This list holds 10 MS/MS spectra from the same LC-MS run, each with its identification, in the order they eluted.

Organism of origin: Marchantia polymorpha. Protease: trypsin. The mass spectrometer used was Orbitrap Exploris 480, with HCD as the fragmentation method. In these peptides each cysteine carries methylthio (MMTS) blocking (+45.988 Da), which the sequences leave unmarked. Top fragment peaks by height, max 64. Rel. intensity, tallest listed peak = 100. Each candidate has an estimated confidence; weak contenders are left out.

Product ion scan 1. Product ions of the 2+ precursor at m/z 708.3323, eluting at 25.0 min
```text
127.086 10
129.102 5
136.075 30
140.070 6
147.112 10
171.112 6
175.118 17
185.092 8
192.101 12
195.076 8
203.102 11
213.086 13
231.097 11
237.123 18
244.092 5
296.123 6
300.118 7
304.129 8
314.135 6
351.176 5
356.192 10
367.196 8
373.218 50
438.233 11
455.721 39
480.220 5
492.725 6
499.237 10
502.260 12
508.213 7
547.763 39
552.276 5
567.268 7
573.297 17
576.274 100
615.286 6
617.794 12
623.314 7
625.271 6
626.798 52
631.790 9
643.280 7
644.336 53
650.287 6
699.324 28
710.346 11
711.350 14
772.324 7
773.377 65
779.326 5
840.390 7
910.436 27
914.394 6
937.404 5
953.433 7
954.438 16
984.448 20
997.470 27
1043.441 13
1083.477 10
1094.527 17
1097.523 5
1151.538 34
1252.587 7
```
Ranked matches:
1. YTGPSHEAAEPTR, secure
Formula: C60H90N18O22 | Theoretical neutral mass: 1414.6477 Da | Share of listed intensity explained: 72% | Bonds covered: 11 of 12 | Stretches of unproven order: P11-T12
Identified fragments: imm. Y 136.075; y1 175.118; internal PS 185.092; a2 237.123; b3-H2O 304.129; y3-NH3 356.192; y3 373.218; y8^2 455.721; y9^2 499.237; y4 502.260; y10^2 547.763; y11-H2O^2 567.268; y5 573.297; y11^2 576.274; a6 615.286; y12-H2O^2 617.794; b6-H2O 625.271; y12^2 626.798; b6 643.280; y6 644.336; p-H2O^2 699.324; b7 772.324; y7 773.377; y8 910.436; b9 914.394; y9 997.470; b10 1043.441; y10 1094.527; y11 1151.538; y12 1252.587

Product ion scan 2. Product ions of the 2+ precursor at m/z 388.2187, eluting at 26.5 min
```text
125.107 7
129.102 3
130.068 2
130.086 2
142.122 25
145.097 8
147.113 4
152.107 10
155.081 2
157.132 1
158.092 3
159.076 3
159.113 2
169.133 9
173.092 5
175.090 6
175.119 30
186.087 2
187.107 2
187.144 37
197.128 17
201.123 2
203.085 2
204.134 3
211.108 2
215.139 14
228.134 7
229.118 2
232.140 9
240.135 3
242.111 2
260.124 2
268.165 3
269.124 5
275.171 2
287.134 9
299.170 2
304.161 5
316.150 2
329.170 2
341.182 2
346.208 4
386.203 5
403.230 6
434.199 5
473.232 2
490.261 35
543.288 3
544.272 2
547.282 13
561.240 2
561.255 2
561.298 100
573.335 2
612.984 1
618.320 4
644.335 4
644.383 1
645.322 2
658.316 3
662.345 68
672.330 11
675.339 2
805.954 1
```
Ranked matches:
1. LTASVER, secure
Formula: C32H58N10O12 | Theoretical neutral mass: 774.4236 Da | Share of listed intensity explained: 71% | Bonds covered: 6 of 6 | Stretches of unproven order: none
Identified fragments: internal TA-CO 145.097; internal TA-H2O 155.081; y1-NH3 158.092; internal AS 159.076; internal SV-CO 159.113; internal TA 173.092; y1 175.119; internal SV 187.107; a2 187.144; b2-H2O 197.128; internal VE-CO 201.123; internal VE-H2O 211.108; b2 215.139; internal VE 229.118; internal TAS-H2O 242.111; internal TAS 260.124; b3-H2O 268.165; y2-NH3 287.134; y2 304.161; internal SVE 316.150; y3-NH3 386.203; y3 403.230; y4-NH3 473.232; y4 490.261; y5-H2O 543.288; y5-NH3 544.272; y5 561.298; y6-H2O 644.335; y6-NH3 645.322; y6 662.345

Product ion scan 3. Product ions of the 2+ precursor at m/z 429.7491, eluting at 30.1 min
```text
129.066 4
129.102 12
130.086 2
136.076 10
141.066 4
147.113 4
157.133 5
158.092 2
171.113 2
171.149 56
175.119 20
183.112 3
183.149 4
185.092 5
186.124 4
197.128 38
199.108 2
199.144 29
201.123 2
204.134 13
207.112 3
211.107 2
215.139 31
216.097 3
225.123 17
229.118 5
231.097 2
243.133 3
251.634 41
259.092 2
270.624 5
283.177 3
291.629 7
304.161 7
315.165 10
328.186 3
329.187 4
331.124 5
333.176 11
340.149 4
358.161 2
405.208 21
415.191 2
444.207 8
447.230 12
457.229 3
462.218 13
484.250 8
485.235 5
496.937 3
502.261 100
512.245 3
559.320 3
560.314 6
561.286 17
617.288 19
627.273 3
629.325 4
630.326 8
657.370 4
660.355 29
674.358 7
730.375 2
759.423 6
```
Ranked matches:
1. VVVVEEGK, secure
Formula: C38H67N9O13 | Theoretical neutral mass: 857.4858 Da | Share of listed intensity explained: 33% | Bonds covered: 7 of 7 | Stretches of unproven order: none
Identified fragments: y1-H2O 129.102; y1-NH3 130.086; y1 147.113; a2 171.149; y2-H2O 186.124; b2 199.144; y2 204.134; y3-H2O 315.165; internal VVE 328.186; y3 333.176; y4-H2O 444.207; internal VVEE 457.229; y4 462.218; y5 561.286; y6 660.355; y7 759.423
Likely interfering peptide: ELDPTER (2+), giving y1 175.119; b2 243.133; y2 304.161; b3 358.161; y3 405.208; y4 502.261; y5 617.288; y6 730.375

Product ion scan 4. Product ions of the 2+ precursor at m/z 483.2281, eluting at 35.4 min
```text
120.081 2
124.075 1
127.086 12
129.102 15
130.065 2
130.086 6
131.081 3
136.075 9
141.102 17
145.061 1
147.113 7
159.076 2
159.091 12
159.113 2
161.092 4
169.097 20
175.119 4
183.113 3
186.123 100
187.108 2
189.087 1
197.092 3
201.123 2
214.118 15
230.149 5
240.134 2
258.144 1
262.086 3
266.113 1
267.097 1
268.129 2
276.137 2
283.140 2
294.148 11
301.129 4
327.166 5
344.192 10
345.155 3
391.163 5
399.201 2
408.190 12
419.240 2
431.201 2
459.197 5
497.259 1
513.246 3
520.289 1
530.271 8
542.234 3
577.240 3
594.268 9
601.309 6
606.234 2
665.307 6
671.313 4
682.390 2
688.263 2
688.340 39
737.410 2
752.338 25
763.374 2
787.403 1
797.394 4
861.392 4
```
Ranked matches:
1. NVSAWNM[Oxidation]K, secure
Formula: C41H64N12O13S | Theoretical neutral mass: 964.4437 Da | Share of listed intensity explained: 77% | Bonds covered: 6 of 7 | Stretches of unproven order: N1-V2
Identified fragments: y1-H2O 129.102; y1-NH3 130.086; internal SA-CO 131.081; y1 147.113; internal SA 159.076; imm. W 159.091; internal VS-CO 159.113; internal VS-H2O 169.097; a2 186.123; internal VS 187.108; b2-NH3 197.092; b2 214.118; y2-CH4SO 230.149; internal VSA-H2O 240.134; internal VSA 258.144; internal NM[Oxidation] 262.086; y2-H2O 276.137; b3-H2O 283.140; y2 294.148; internal WN 301.129; y3-CH4SO 344.192; internal SAW 345.155; y3-NH3 391.163; y3 408.190; internal SAWN 459.197; y4-CH4SO 530.271; y4-NH3 577.240; y4 594.268; y5-CH4SO 601.309; y5 665.307; y6-CH4SO 688.340; y6 752.338; y7-CH4SO 787.403

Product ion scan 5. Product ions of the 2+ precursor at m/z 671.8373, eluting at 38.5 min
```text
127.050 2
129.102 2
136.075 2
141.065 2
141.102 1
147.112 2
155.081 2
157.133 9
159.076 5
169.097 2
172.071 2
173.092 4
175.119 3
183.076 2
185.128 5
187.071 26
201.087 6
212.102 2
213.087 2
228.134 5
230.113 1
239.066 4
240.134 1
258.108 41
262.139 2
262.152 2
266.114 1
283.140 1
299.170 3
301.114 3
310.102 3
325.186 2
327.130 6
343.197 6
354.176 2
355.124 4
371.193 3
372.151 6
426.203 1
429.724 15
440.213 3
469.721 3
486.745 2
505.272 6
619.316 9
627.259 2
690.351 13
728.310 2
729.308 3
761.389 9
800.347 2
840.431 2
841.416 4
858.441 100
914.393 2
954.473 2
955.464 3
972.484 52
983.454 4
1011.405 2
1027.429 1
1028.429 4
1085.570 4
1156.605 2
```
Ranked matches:
1. GEAINPAANGSVSR, secure
Formula: C54H91N19O21 | Theoretical neutral mass: 1341.6637 Da | Share of listed intensity explained: 83% | Bonds covered: 10 of 13 | Stretches of unproven order: G1-E2, G10-V12
Identified fragments: internal PA-CO 141.102; internal AI-CO 157.133; a2 159.076; internal PA 169.097; internal NG 172.071; internal EA-CO 173.092; y1 175.119; internal EA-H2O 183.076; internal AI 185.128; b2 187.071; internal EA 201.087; internal NP 212.102; internal IN 228.134; a3 230.113; internal PAA 240.134; b3 258.108; y2 262.152; internal NPA 283.140; internal AIN 299.170; internal INP 325.186; a4 343.197; internal NPAA 354.176; b4 371.193; y9^2 429.724; y10^2 486.745; y5 505.272; y6 619.316; y7 690.351; y8 761.389; y9-H2O 840.431; y9-NH3 841.416; y9 858.441; y10-H2O 954.473; y10-NH3 955.464; y10 972.484; y11 1085.570; y12 1156.605

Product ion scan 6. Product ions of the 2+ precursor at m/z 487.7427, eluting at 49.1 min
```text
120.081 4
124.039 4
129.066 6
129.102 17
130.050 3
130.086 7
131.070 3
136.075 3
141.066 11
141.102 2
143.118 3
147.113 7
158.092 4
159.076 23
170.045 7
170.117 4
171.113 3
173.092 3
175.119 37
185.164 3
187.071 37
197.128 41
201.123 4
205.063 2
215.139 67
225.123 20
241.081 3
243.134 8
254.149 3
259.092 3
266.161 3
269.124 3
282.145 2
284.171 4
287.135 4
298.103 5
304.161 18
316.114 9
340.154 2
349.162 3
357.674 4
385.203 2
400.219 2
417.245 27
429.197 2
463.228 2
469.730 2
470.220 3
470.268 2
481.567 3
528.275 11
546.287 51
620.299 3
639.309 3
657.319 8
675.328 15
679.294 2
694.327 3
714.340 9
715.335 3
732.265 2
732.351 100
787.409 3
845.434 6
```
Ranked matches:
1. ELGEELER, secure
Formula: C40H67N11O17 | Theoretical neutral mass: 973.4716 Da | Share of listed intensity explained: 72% | Bonds covered: 7 of 7 | Stretches of unproven order: none
Identified fragments: internal LG-CO 143.118; y1-NH3 158.092; internal GE-CO 159.076; internal LG 171.113; y1 175.119; internal GE 187.071; a2 215.139; b2-H2O 225.123; internal EE-H2O 241.081; b2 243.134; internal EE 259.092; b3-H2O 282.145; y2-NH3 287.135; internal GEE-H2O 298.103; y2 304.161; internal GEE 316.114; y6-H2O^2 357.674; y3-NH3 400.219; y3 417.245; b4 429.197; y4-H2O 528.275; y4 546.287; y5-H2O 657.319; y5 675.328; y6-H2O 714.340; y6 732.351; y7 845.434

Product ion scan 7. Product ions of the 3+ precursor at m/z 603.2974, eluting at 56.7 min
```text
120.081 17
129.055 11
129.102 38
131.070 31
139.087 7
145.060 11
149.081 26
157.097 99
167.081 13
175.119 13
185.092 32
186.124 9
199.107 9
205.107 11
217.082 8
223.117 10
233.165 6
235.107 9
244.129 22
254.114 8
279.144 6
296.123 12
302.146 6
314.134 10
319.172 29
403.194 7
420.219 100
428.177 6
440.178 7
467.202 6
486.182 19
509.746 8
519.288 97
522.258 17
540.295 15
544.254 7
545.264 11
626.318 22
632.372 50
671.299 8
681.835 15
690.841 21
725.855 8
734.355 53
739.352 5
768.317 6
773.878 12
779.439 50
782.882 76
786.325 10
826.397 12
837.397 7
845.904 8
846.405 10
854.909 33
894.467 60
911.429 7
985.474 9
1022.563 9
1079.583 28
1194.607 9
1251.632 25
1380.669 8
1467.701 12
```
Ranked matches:
1. VGSPSEGDGKDFLVTGSR, secure
Formula: C76H122N22O29 | Theoretical neutral mass: 1806.8748 Da | Share of listed intensity explained: 84% | Bonds covered: 17 of 17 | Stretches of unproven order: none
Identified fragments: imm. F 120.081; a2 129.102; b2-H2O 139.087; internal GS 145.060; b2 157.097; internal SP-H2O 167.081; y1 175.119; internal SP 185.092; internal GK 186.124; internal SE 217.082; b3 244.129; internal PSE-H2O 296.123; y3-NH3 302.146; internal PSE 314.134; y3 319.172; y4-NH3 403.194; y4 420.219; internal PSEGD 486.182; y5 519.288; y15^3 522.258; y10^2 540.295; y12^2 626.318; y6 632.372; y13-H2O^2 681.835; y13^2 690.841; y14^2 734.355; b9-H2O 768.317; b16^2 773.878; y7 779.439; y15^2 782.882; b9 786.325; y16^2 826.397; y17-H2O^2 845.904; y17-H2O^2 iso1 846.405; y17^2 854.909; y8 894.467; y9 1022.563; y10 1079.583; y11 1194.607; y12 1251.632; y13 1380.669; y14 1467.701

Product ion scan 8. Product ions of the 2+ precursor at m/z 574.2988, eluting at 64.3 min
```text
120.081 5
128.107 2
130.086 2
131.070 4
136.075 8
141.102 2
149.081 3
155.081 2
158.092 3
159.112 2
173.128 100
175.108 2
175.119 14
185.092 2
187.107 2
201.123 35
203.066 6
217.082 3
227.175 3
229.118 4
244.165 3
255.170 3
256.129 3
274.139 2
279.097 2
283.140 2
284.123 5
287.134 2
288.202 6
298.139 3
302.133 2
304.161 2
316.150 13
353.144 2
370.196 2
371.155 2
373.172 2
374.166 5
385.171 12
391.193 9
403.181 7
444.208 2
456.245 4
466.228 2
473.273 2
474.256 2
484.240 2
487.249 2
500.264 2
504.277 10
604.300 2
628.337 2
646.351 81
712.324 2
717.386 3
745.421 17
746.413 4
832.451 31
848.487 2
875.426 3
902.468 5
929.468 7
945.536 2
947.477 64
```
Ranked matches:
1. SLDSVAALSER, secure
Formula: C47H82N14O19 | Theoretical neutral mass: 1146.5881 Da | Share of listed intensity explained: 82% | Bonds covered: 8 of 10 | Stretches of unproven order: S1-L2
Identified fragments: y1-NH3 158.092; internal SV-CO 159.112; a2 173.128; y1 175.119; internal SV 187.107; b2 201.123; internal DS 203.066; internal SE 217.082; internal LD 229.118; internal DSV-H2O 284.123; y2-NH3 287.134; b3-H2O 298.139; internal DSV 302.133; y2 304.161; b3 316.150; internal DSVA 373.172; y3-NH3 374.166; b4-H2O 385.171; y3 391.193; b4 403.181; b5-H2O 484.240; y4-NH3 487.249; y4 504.277; y6-H2O 628.337; y6 646.351; y7 745.421; y8 832.451; y9-H2O 929.468; y9 947.477

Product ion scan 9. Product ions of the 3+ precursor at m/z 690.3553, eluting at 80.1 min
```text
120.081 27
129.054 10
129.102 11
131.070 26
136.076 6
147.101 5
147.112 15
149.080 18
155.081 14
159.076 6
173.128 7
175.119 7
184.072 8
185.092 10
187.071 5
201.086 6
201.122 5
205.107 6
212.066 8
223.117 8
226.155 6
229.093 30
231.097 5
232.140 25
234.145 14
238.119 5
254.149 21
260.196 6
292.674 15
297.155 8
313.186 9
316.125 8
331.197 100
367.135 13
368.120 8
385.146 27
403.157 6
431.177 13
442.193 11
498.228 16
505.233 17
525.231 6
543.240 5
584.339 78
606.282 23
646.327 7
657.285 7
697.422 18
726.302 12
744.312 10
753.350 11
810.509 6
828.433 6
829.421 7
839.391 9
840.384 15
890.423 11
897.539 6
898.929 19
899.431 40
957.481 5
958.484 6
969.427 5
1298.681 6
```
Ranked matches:
1. NNSSIPSAGETNSLLPGVPSK, secure
Formula: C87H145N25O33 | Theoretical neutral mass: 2068.0437 Da | Share of listed intensity explained: 52% | Bonds covered: 11 of 20 | Stretches of unproven order: I5-A8, G9-N12, P16-V18
Identified fragments: y1-H2O 129.102; y1 147.112; internal PG 155.081; internal SI-CO 173.128; internal PS 185.092; internal GE 187.071; internal SI 201.122; b2-NH3 212.066; b2 229.093; internal ET 231.097; y2 234.145; internal PGV 254.149; y6^2 292.674; y3-H2O 313.186; b3 316.125; y3 331.197; b4-H2O 385.146; b4 403.157; internal PSAGE 442.193; b5-H2O 498.228; internal PSAGET 543.240; y6 584.339; y7 697.422; b8-H2O 753.350; y8 810.509; y9 897.539; y13 1298.681
Likely interfering peptide: ASLPTRPTGFAESFTSADGR (3+), giving b2 159.076; y1 175.119; y2 232.140; y5 505.233; y6 606.282; y8 840.384; y9 969.427

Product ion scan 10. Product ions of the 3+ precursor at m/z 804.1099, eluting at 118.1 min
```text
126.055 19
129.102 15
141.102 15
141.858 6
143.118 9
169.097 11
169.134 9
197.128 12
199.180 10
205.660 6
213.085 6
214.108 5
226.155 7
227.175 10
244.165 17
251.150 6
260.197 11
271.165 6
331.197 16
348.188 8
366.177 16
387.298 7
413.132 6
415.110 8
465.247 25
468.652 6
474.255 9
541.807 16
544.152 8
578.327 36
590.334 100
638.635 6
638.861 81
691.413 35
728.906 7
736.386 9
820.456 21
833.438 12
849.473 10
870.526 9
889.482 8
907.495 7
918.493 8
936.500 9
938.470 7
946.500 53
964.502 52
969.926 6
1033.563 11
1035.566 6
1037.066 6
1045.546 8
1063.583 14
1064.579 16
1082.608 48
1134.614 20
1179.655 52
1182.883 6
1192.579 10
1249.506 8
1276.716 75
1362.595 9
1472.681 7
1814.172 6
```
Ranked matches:
1. LHDVLLESGVAPPPDLLAEISPK, secure
Formula: C110H180N26O34 | Theoretical neutral mass: 2409.3155 Da | Share of listed intensity explained: 73% | Bonds covered: 15 of 22 | Stretches of unproven order: L1-H2, P14-D15, L16-I20, P22-K23
Identified fragments: y1-H2O 129.102; internal AP-CO 141.102; internal AP 169.097; internal LL-CO 199.180; internal PD 213.085; y2-H2O 226.155; internal LL 227.175; y2 244.165; b2 251.150; y3 331.197; b3 366.177; b4 465.247; y10^2 541.807; b5 578.327; y11^2 590.334; y12^2 638.861; b6 691.413; b7 820.456; y8 870.526; b8-H2O 889.482; b8 907.495; b9-H2O 946.500; b9 964.502; b10 1063.583; b10 iso1 1064.579; y10 1082.608; b11 1134.614; y11 1179.655; y12 1276.716